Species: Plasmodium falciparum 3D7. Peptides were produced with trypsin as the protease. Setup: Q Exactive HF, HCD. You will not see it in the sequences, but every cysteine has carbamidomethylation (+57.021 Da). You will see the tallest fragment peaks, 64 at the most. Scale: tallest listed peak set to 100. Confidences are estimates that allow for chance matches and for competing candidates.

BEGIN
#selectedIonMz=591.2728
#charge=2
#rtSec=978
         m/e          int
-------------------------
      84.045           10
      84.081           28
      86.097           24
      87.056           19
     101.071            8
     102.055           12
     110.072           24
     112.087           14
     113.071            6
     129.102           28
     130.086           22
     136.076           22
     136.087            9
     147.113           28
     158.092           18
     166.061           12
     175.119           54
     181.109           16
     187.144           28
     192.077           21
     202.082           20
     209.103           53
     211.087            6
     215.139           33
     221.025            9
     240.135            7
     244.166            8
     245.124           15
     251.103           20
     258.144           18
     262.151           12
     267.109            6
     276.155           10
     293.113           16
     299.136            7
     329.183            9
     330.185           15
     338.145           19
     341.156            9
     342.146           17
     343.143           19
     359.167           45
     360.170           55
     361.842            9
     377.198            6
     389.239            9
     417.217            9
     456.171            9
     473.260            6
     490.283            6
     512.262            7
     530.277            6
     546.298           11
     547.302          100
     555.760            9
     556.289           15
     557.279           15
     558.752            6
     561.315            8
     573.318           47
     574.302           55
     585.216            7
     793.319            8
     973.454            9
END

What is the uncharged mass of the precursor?
1180.531 Da; that is (m/z − 1.00728) times 2.

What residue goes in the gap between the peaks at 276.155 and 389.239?
Subtraction gives 113.084, which matches the residue mass of leucine or isoleucine (L/I) (113.084).

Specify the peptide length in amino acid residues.
The peptide is 9 residues long.

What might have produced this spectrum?
1. AHEYYEIEK, 90%

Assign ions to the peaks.
m/z 84.045: Imm-E-H2O
m/z 84.081: Imm-K-NH3
m/z 86.097: Imm-L/I
m/z 102.055: Imm-E
m/z 110.072: Imm-H
m/z 129.102: y1-H2O
m/z 130.086: y1-NH3
m/z 136.076: Imm-Y
m/z 147.113: y1
m/z 181.109: a2
m/z 209.103: b2
m/z 258.144: y2-H2O
m/z 276.155: y2
m/z 338.145: b3
m/z 389.239: y3
m/z 555.760: y8^2
m/z 585.216: int. EYYE
m/z 793.319: b6
m/z 973.454: y7